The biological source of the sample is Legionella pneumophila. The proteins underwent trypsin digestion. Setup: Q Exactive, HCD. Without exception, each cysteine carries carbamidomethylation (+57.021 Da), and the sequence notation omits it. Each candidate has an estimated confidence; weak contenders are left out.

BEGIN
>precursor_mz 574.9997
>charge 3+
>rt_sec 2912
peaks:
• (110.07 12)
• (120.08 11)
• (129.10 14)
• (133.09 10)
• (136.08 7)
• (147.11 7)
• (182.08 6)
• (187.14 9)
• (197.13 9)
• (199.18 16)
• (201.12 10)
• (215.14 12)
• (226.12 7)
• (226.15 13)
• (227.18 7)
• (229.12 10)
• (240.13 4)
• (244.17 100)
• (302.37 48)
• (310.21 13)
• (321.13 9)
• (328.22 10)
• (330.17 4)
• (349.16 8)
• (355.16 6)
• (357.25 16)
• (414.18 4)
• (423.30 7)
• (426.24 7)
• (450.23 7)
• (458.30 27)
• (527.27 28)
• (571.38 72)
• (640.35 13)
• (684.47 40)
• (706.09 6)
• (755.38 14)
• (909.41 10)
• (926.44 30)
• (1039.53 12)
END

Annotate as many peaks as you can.
129.10: y1-H2O | 147.11: y1 | 187.14: int(IT-CO) | 197.13: int(IT-H2O) | 199.18: int(LL-CO) | 201.12: int(ID-CO) | 215.14: int(IT) | 226.12: int(PQ) | 226.15: y2-H2O | 227.18: int(LL) | 229.12: int(ID) | 244.17: y2 | 310.21: int(LIT-H2O) | 328.22: int(LIT) | 357.25: y3 | 414.18: int(PQGM) | 458.30: y4 | 527.27: b5 | 571.38: y5 | 640.35: b6 | 684.47: y6 | 755.38: b7 | 909.41: b9-NH3 | 926.44: b9 | 1039.53: b10

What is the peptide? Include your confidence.
LPQGMIDGNLLITLPK
Chance of being right: 0.99

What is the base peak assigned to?
The signal at m/z 244.17 is annotated y2: the last 2 residues (PK), charge 1+.

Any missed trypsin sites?
Count: 0.

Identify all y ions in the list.
y1, y2, y3, y4, y5 and y6.